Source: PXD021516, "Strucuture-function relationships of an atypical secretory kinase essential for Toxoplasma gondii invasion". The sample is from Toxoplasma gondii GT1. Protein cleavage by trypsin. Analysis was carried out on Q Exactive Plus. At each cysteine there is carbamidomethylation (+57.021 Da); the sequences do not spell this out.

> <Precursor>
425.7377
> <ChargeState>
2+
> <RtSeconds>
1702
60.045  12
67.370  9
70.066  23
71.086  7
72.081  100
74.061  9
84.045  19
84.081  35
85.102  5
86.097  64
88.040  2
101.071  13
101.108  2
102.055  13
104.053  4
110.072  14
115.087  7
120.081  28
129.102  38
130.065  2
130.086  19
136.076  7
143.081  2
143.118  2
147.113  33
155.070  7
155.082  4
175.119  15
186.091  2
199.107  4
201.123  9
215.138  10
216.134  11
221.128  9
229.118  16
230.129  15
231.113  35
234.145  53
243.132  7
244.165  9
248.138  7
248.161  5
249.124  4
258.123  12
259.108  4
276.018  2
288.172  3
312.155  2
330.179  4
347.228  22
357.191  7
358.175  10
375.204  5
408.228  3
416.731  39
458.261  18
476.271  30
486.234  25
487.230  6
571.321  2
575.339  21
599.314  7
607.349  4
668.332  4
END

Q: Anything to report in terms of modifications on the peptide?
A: No, there is none to report.

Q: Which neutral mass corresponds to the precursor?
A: M = (m/z − 1.00728) × 2 = 849.461 Da.

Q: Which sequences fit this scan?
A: QFVEISK [confident, 99%]

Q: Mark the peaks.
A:
immonium S	60.045
immonium V	72.081
immonium E-18	84.045
immonium K-17	84.081
immonium L/I	86.097
a1	101.071
immonium K	101.108
immonium E	102.055
immonium F	120.081
y1-18	129.102
y1-17	130.086
y1	147.113
IS internal	201.123
EI-28 internal	215.138
y2-18	216.134
VE internal	229.118
y4-17^2	230.129
y2	234.145
EI internal	243.132
a2	248.138
b2-18	258.123
b2-17	259.108
y5^2	288.172
y3	347.228
b3-18	357.191
b3-17	358.175
b3	375.204
p-18^2	416.731
y4-18	458.261
y4	476.271
b4-18	486.234
y5	575.339
b5-18	599.314

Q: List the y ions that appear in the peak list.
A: y1, y2, y3, y4 and y5.

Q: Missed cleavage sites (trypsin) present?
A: No.